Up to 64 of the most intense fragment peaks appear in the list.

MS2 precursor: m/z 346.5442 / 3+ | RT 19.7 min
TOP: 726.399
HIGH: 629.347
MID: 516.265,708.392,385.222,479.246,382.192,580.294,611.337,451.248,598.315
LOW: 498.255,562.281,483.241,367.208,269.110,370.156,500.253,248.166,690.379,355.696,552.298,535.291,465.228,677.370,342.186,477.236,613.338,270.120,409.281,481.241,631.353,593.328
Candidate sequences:
#1 VLVPLMHTK - 0.80
#2 VLVPIMHTK - 0.20
Observed mass: 1036.611 Da
Fragment assignments (top candidate): 269.110 (int. MH) | 342.186 (int. PLM) | 367.208 (y3-18) | 370.156 (int. MHT) | 382.192 (int. LMH) | 385.222 (y3) | 409.281 (b4) | 479.246 (int. PLMH) | 483.241 (int. LMHT) | 498.255 (y4-18) | 516.265 (y4) | 580.294 (int. PLMHT) | 611.337 (y5-18) | 629.347 (y5) | 708.392 (y6-18) | 726.399 (y6)

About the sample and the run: Sampled organism(s): Phytophthora nicotianae. Conditions of this sample: material: zoospore flagella membrane fraction; time: zoospore stage; medium: V8 liquid medium, then 2% water agar for 7 days, zoospores released in water; extract: membrane-enriched (Mem-PER), SDS-PAGE gel band in-gel tryptic digest. Enzyme: trypsin. Acquisition was done on timsTOF Pro.